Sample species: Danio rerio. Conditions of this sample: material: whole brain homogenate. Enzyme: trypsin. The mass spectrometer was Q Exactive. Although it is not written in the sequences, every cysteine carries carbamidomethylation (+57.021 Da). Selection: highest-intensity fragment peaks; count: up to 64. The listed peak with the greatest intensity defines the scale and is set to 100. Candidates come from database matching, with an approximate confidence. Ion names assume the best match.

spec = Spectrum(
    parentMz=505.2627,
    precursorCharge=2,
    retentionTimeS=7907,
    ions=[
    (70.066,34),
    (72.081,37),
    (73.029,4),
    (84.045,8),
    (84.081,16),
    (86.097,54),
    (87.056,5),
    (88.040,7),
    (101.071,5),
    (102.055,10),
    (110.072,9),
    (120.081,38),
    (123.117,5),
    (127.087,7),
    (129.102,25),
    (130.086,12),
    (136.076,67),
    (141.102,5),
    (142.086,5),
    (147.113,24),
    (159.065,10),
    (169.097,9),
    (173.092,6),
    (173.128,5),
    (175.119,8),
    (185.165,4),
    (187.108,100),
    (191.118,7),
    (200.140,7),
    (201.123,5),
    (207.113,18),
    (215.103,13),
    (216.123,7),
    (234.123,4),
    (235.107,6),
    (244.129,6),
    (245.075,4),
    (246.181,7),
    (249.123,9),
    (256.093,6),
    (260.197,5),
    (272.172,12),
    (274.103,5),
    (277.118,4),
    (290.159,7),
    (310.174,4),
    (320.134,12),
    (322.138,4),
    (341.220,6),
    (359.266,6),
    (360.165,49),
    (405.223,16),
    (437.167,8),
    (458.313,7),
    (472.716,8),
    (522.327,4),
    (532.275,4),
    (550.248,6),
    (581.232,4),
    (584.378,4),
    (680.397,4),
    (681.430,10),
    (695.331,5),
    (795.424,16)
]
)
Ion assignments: {"a2": 187.108, "immonium Y": 136.076, "immonium L/I": 86.097, "immonium V": 72.081, "y1-H2O": 129.102, "y1": 147.113, "internal AY-CO": 207.113, "immonium K-NH3": 84.081, "y7": 795.424, "b2": 215.103, "y1-NH3": 130.086, "internal DSAY": 437.167, "y2": 246.181, "a1": 88.040, "y3": 359.266, "internal AY": 235.107, "internal DSA-H2O": 256.093, "internal DSA": 274.103, "y6": 680.397, "internal SAY": 322.138, "y4": 522.327}
Sequence: DVDSAYLVK (confidence 0.99)
PTMs: none
Monoisotopic mass: 1008.5128 Da
Mass error: -1.9 ppm
Intensity explained: 53%
Cleavages seen: 6 of 8
From protein: Keratin, type II cytoskeletal 8 isoform X1 (si:dkey-222f2.1, F1RDG4)
Order taken from the database: D1-V2, S4-A5